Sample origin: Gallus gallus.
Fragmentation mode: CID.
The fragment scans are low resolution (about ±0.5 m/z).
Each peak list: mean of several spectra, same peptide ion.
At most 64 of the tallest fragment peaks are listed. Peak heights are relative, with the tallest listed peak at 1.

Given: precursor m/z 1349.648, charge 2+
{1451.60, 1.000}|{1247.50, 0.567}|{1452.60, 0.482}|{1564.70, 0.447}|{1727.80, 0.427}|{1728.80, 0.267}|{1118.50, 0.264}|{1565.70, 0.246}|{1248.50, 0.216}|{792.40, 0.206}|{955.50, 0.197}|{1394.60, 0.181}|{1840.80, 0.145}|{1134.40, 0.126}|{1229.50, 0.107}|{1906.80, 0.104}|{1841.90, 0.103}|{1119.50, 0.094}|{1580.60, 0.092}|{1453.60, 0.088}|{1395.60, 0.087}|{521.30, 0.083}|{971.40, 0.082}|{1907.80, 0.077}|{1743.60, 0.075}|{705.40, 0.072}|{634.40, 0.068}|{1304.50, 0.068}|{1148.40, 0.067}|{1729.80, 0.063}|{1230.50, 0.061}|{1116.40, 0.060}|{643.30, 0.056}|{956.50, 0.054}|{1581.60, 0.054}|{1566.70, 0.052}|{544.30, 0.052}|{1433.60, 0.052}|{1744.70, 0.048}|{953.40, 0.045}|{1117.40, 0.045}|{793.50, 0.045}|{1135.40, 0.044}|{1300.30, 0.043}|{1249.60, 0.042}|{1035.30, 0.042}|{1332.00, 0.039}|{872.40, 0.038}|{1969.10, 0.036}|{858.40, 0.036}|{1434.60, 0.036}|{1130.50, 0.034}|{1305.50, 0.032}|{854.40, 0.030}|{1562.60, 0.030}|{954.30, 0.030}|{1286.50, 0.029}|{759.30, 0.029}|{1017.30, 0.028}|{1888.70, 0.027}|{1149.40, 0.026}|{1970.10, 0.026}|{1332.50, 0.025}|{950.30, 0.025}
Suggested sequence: VPSLMDSQLYLGFEYYSAIQSMR (secure)
PTMs: none | Calculated mass: 2697.2819 Da | Intensity explained: 84% | Protein: Ovotransferrin (P02789) | Residues whose order the peaks leave open: P2-D6, S7-Q8, F13-E14, Q20-R23
Assignments:
521.30 → y4
634.40 → y5
643.30 → b6
705.40 → y6
792.40 → y7
793.50 → y7 isotope
858.40 → b8
953.40 → b9-H2O
955.50 → y8
956.50 → y8 isotope
971.40 → b9
1116.40 → b10-H2O
1118.50 → y9
1119.50 → y9 isotope
1134.40 → b10
1135.40 → b10 isotope
1229.50 → b11-H2O or y10-H2O
1247.50 → y10 or b11
1286.50 → b12-H2O
1300.30 → y22 2+
1304.50 → b12
1305.50 → b12 isotope
1394.60 → y11
1395.60 → y11 isotope
1451.60 → y12
1452.60 → y12 isotope
1562.60 → b14-H2O
1564.70 → y13
1565.70 → y13 isotope
1580.60 → b14
1581.60 → b14 isotope
1727.80 → y14
1728.80 → y14 isotope
1743.60 → b15
1744.70 → b15 isotope
1840.80 → y15
1841.90 → y15 isotope
1888.70 → b16-H2O
1906.80 → b16
1907.80 → b16 isotope